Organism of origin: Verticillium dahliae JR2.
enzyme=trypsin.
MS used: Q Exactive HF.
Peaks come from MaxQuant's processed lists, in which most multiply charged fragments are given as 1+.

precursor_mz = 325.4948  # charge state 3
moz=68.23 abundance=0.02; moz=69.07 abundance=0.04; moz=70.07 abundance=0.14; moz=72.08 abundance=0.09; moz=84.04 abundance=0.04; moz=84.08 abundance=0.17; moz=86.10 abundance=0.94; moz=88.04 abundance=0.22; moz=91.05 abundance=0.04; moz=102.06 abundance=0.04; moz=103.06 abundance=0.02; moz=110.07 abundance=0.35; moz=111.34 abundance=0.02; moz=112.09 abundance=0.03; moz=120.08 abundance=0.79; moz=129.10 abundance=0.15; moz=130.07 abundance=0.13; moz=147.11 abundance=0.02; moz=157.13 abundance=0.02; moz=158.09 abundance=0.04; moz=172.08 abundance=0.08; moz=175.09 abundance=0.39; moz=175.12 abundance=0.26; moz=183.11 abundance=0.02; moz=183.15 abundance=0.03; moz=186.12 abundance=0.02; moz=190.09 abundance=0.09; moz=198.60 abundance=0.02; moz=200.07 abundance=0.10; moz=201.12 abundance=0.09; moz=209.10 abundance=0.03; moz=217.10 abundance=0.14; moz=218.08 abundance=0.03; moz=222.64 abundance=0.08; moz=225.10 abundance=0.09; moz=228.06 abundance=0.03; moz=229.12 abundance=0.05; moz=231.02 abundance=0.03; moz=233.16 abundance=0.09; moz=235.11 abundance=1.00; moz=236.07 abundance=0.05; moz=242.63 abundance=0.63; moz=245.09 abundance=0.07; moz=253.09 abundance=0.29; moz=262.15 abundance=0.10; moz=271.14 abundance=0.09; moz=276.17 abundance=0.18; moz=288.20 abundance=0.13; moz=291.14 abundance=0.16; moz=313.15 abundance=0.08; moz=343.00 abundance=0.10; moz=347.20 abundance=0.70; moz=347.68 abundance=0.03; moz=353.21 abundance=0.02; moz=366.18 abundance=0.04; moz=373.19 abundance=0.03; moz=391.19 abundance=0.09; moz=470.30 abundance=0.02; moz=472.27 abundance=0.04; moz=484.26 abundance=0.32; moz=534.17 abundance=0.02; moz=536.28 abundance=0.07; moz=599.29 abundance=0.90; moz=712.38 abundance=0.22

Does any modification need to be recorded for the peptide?
The answer is no.

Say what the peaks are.
175.12 is y1 +R, 276.17 is y2 +T, 347.20 is y3 +A, 484.26 is y4 +H, 242.63 is y4²⁺, 599.29 is y5 +D, 712.38 is y6 +I, 158.09 is y1-NH3, 291.14 is y5-H2O²⁺, 347.68 is y6-H2O²⁺, 245.09 is b2-H2O, 88.04 is a1, 235.11 is a2, 201.12 is internal ID-CO, 209.10 is internal HA, 225.10 is internal DH-CO, 229.12 is internal ID, 253.09 is internal DH, 366.18 is internal IDH, 86.10 is immonium L/I, 110.07 is immonium H, 112.09 is immonium R-NH3, 120.08 is immonium F

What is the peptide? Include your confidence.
{"DFIDHATR": "99%"}

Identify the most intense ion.
The ion at m/z 235.11 is a2, corresponding to the first 2 residues (DF), charge 1+, minus CO.